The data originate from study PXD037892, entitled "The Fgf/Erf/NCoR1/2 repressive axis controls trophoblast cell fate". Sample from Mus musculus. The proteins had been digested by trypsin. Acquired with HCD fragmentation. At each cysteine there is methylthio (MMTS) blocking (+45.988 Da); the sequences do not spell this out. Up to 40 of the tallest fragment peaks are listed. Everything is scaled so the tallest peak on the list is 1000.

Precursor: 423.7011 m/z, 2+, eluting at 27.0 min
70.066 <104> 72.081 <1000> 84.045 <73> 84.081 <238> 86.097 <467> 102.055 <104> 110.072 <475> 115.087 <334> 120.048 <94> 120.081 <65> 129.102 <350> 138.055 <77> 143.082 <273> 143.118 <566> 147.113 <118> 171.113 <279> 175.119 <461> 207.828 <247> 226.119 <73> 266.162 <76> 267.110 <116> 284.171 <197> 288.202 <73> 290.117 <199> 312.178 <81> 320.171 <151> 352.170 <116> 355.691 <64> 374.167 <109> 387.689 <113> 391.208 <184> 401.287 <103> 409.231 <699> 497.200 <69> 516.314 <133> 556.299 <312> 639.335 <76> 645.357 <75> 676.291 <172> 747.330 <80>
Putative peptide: VAGCSVHK, probability 0.95
Chemical formula: C34H59N11O10S2
Calculated monoisotopic mass: 845.3888 Da
Mass error: -1.3 ppm
Share of listed intensity explained: 43%
Backbone bonds with an ion: 4 of 7
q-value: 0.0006
Taxon: Mus musculus
Peak identities:
70.066 <104> [n/a] 72.081 <1000> [imm(V)] 84.045 <73> [n/a] 84.081 <238> [imm(K-17)] 86.097 <467> [n/a] 102.055 <104> [n/a] 110.072 <475> [imm(H)] 115.087 <334> [n/a] 120.048 <94> [n/a] 120.081 <65> [n/a] 129.102 <350> [y1-18] 138.055 <77> [n/a] 143.082 <273> [n/a] 143.118 <566> [a2] 147.113 <118> [y1] 171.113 <279> [b2] 175.119 <461> [n/a] 207.828 <247> [n/a] 226.119 <73> [n/a] 266.162 <76> [y2-18] 267.110 <116> [n/a] 284.171 <197> [y2] 288.202 <73> [n/a] 290.117 <199> [n/a] 312.178 <81> [n/a] 320.171 <151> [n/a] 352.170 <116> [n/a] 355.691 <64> [n/a] 374.167 <109> [y7^2] 387.689 <113> [n/a] 391.208 <184> [n/a] 401.287 <103> [n/a] 409.231 <699> [n/a] 497.200 <69> [n/a] 516.314 <133> [n/a] 556.299 <312> [n/a] 639.335 <76> [n/a] 645.357 <75> [n/a] 676.291 <172> [y6] 747.330 <80> [y7]